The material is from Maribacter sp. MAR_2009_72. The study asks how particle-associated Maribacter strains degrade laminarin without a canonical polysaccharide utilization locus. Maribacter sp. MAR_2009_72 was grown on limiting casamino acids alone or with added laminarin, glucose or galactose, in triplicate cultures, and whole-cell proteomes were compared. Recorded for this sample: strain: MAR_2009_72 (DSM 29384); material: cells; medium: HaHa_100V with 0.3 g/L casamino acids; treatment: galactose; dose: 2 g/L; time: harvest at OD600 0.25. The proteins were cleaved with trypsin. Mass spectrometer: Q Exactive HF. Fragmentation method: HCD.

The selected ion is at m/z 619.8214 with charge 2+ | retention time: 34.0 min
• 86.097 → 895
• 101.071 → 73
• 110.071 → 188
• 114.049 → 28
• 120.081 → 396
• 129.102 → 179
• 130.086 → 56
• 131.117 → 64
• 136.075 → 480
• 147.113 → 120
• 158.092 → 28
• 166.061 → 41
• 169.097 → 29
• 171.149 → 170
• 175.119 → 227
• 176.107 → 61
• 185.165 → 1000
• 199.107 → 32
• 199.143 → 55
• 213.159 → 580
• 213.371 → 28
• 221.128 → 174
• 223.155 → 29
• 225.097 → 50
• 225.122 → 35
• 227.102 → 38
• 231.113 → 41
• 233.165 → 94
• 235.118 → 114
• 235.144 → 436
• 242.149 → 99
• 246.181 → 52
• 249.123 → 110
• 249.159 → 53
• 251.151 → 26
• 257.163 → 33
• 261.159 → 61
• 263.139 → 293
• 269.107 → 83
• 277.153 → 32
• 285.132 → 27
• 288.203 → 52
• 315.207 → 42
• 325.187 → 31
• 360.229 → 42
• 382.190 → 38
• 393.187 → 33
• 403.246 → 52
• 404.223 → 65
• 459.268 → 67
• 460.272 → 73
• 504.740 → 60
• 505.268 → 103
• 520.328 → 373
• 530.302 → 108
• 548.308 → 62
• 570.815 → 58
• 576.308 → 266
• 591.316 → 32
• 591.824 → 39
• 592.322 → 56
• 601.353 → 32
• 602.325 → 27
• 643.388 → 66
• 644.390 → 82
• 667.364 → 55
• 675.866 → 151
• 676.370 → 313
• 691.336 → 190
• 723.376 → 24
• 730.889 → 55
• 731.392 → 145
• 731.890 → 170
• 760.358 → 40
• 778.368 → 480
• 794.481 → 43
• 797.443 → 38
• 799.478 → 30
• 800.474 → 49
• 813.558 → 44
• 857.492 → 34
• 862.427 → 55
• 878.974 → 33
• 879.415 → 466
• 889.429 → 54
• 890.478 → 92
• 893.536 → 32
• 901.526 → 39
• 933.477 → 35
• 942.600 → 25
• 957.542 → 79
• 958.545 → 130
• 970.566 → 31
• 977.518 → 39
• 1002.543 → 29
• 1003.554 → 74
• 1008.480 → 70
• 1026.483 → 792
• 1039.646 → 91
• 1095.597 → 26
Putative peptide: VIFTSDATTQR
Probability: 99%
PTMs: none
Formula: C53H87N15O19
Mass error: -1.6 ppm
Explained intensity: 50%
Cleavages seen: 8 of 10
Neutral mass: 1237.628 Da
Residues the ladder does not order: V1-I2, T9-Q10
Marked peaks: 175.119 y1 | 404.223 y3 | 505.268 y4 | 576.308 y5 | 691.336 y6 | 778.368 y7 | 879.415 y8 | 1026.483 y9 | 213.159 b2 | 360.229 b3 | 548.308 b5 | 158.092 y1-NH3 | 760.358 y7-H2O | 1008.480 y9-H2O | 504.740 y9-H2O^2+ | 185.165 a2 | 221.128 FT-CO internal | 231.113 FT-H2O internal | 233.165 IF-CO internal | 249.123 FT internal | 261.159 IF internal | 86.097 imm L/I | 101.071 imm Q | 120.081 imm F
Likely also present: VYIQPASHGTGVIAGGAVR (3+, m/z 618.34): 263.139 b2 | 459.268 y5 | 530.302 y6 | 643.388 y7 | 799.478 y9 | 957.542 y11